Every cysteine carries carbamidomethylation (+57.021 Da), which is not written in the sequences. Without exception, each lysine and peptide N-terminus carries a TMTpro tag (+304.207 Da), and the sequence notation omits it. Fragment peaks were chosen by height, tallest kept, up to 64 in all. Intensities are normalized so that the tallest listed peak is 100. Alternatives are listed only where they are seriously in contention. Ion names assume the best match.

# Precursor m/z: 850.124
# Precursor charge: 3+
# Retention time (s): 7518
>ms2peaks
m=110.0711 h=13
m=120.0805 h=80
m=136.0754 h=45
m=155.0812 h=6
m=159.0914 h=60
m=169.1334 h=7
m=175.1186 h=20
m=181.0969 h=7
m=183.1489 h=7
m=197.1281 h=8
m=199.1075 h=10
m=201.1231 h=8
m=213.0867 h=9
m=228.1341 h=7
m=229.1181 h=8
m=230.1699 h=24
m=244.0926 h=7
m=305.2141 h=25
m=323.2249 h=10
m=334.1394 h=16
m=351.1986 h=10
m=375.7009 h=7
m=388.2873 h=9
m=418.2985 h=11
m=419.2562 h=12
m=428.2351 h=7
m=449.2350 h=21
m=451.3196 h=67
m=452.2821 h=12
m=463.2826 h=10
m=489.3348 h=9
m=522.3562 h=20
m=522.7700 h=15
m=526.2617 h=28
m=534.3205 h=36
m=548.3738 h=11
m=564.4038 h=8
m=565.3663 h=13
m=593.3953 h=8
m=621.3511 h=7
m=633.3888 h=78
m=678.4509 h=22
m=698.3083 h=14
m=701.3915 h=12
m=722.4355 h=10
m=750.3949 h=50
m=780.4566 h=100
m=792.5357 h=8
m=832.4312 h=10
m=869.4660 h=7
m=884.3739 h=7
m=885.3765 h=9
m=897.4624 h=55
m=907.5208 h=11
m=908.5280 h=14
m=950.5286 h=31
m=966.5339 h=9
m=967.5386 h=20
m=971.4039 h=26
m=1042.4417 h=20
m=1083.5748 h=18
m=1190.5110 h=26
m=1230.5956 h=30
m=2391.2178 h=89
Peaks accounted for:
immonium F: 120.08
intact tag: 305.21
int. FAD: 334.14
y1: 451.32
b2: 463.28
y2: 522.36
y3: 593.40
b4: 621.35
y4: 722.44
b5: 750.39
a6: 869.47
b6: 897.46
y6: 950.53
b9: 1230.60
Best hit: SASAEFFADIALAPMEAAK
Estimated probability: 98%
Share of listed intensity explained: 30%
Source protein: Solute carrier family 25 member 3 (Slc25a3, Q8VEM8)
Protein positions: 164-182
Organism: Mus musculus
Measured neutral mass: 2547.350 Da
Order taken from the database: S1-A2, S3-A4, F7-D9, I10-A13, P14-M15

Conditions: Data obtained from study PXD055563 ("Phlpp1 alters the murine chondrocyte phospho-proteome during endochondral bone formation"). The sample was prepared from Mus musculus. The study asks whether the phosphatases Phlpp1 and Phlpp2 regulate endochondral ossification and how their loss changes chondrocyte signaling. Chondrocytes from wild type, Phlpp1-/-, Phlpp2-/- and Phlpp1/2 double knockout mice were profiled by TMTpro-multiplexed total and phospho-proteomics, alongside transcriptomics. Sample conditions: material: chondrocytes; extract: total protein (unenriched); fraction: 06. For digestion, trypsin was used. Tandem mass spectra were obtained on Orbitrap Fusion Lumos.